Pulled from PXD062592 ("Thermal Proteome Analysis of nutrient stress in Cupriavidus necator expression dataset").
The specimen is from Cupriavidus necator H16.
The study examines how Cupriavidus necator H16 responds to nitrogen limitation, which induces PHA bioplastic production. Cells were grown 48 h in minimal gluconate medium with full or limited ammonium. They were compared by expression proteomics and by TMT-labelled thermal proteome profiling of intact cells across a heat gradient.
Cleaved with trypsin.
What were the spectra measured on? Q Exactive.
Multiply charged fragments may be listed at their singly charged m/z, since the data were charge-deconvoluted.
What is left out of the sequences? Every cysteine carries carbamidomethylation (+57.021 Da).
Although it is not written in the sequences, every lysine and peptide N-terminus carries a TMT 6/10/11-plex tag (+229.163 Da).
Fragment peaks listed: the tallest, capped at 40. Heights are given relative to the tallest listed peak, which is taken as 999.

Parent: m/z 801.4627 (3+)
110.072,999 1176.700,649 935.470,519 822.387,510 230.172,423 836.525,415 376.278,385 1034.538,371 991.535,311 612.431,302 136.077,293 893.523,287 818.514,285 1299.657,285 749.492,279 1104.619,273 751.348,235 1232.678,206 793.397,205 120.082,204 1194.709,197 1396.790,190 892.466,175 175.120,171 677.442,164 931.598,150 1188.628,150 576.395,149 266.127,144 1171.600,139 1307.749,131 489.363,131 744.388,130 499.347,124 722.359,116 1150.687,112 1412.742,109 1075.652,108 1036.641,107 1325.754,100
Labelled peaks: 376.278 is y1, 489.363 is y2, 576.395 is y3, 677.442 is y4, 893.523 is y6, 499.347 is b3, 612.431 is b4, 749.492 is b5, 836.525 is b6, 1036.641 is b8, 1194.709 is b10, 1325.754 is b11, 1396.790 is b12, 818.514 is b6-H2O, 931.598 is b7-H2O, 1075.652 is b9-H2O, 1176.700 is b10-H2O, 1307.749 is b11-H2O, 110.072 is imm H, 230.172 is whole tag
Top candidate: VGILHSLSGTMAISETSLK
Est. probability: 99%
Also possible: nothing close
Mods: only the fixed ones
Monoisotopic mass: 2401.3656 Da
Explained intensity: 54%
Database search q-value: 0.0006
Observed mass: 2401.366 Da
Stretches of unproven order: V1-I3, L7-S8, G9-T10, S14-E15